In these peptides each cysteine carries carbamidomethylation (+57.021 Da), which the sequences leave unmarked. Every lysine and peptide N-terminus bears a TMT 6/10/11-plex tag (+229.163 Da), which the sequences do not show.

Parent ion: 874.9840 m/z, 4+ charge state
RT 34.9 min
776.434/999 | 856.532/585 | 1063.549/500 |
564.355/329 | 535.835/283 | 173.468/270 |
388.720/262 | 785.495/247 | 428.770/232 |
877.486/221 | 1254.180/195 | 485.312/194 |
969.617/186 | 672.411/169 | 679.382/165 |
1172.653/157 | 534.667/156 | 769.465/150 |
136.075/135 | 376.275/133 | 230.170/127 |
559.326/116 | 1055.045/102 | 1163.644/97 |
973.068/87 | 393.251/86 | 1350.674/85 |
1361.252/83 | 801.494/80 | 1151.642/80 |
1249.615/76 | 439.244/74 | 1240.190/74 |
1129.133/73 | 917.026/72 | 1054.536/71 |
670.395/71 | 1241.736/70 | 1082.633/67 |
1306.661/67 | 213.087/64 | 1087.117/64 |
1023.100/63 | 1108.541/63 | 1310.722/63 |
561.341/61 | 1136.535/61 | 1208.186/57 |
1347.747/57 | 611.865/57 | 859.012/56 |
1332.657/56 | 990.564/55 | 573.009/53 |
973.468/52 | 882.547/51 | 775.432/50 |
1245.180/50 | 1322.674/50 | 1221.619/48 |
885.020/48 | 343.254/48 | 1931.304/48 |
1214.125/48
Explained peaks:
y1 +K	376.275
y3 +ST	564.355
y4 +D	679.382
y5 +P	776.434
y5++	388.720
y6 +T	877.486
y6++	439.244
y7 +L	990.564
y17++	1063.549
y20++ +STL	1214.125
b1 +L	343.254
b3 +TD	559.326
b4 +L	672.411
b5 +L	785.495
b6 +A	856.532
b7 +L	969.617
b15++	885.020
b19++	1129.133
b20++ +S	1172.653
b21++ +Y	1254.180
b22++ +L	1310.722
b23++ +T	1361.252
y17-H2O++	1054.536
y17-NH3++	1055.045
b20-H2O++	1163.644
b21-H2O++	1245.180
internal PD	213.087
imm(Y)	136.075
tag ion	230.170
ID: LTDLLALTSTLPGSRPYVESYLTPDSTK
Conf.: 0.99
Calculated mass: 3495.9118 Da
Bond coverage: 17 of 27
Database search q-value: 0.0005
Protein: 3-keto-steroid reductase (CTHT_0040790, G0SA28)
Protein's organism: Chaetomium thermophilum
Stretches of unproven order: T2-D3, S9-L11, P12-R15, P16-E19, S26-T27

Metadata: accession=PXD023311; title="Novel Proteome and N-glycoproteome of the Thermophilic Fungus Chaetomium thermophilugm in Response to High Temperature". Taxonomy: Thermochaetoides thermophila. The protease used was trypsin. Measured on Q Exactive Plus (HCD).